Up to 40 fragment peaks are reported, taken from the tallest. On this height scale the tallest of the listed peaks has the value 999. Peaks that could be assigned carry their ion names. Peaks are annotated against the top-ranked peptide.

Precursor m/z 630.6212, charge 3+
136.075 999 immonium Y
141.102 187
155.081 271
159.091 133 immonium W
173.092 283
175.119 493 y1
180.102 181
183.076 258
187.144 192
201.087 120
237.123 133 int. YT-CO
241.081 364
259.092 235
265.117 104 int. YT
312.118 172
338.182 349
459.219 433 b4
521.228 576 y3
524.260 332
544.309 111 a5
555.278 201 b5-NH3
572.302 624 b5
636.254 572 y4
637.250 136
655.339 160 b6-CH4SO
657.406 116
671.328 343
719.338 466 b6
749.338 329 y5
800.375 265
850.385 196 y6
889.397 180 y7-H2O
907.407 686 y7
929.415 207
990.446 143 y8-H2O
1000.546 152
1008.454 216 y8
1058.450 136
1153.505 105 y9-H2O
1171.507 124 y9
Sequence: (cam)-KGTDIM(ox)YTGTLDC(cam)WR
Estimated probability: 45%
Alternatives: K(cam)GTDIM(ox)YTGTLDC(cam)WR (30%)
Positional isomers that this scan does not fully resolve.
Measured neutral mass: 1888.842 Da

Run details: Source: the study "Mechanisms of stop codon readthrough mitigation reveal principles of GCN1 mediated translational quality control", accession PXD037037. Species listed for the study: Caenorhabditis elegans and Homo sapiens. Cleavage enzyme: trypsin. Spectra were acquired by HCD fragmentation; the instrument was Q Exactive HF.